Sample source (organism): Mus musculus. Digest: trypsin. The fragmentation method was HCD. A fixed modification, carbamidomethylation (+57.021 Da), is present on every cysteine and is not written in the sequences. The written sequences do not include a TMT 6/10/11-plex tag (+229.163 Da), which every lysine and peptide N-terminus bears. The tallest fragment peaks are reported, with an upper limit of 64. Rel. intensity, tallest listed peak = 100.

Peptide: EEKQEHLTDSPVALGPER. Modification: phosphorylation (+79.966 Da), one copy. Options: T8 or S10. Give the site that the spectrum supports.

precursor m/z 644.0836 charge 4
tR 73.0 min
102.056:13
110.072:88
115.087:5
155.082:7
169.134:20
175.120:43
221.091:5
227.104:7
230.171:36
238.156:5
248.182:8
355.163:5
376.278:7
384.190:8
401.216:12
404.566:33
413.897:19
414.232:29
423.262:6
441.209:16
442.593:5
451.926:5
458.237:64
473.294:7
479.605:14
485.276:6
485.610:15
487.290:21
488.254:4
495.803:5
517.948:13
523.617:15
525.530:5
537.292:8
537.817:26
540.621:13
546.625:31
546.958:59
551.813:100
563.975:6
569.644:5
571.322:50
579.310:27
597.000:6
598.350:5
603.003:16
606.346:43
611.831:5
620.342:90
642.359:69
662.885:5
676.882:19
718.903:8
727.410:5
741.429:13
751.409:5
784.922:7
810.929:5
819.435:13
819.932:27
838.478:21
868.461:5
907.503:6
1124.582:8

The modified site is S10, giving EEKQEHLTDS(+79.97)PVALGPER. What is seen for b8+++ at 485.276, b9+++ at 523.617 and b9++ at 784.922 fits S10 and does not fit T8.

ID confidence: 0.99
Identified fragments:
immonium E	102.056
immonium H	110.072
int. GP	155.082
y1	175.120
int. PE	227.104
whole tag	230.171
y3-NH3	384.190
y3	401.216
b6+++	413.897
b6+++ isotope	414.232
b3++	423.262
y4-NH3	441.209
y4	458.237
b8+++	485.276
b4++	487.290
b2	488.254
b9+++	523.617
b5++	551.813
y5	571.322
b6-NH3++	611.831
b6++	620.342
y6	642.359
b7++	676.882
b8-NH3++	718.903
b8++	727.410
y7	741.429
b9++	784.922
b10-H3PO4++	819.435
y8	838.478
y9-H3PO4	907.503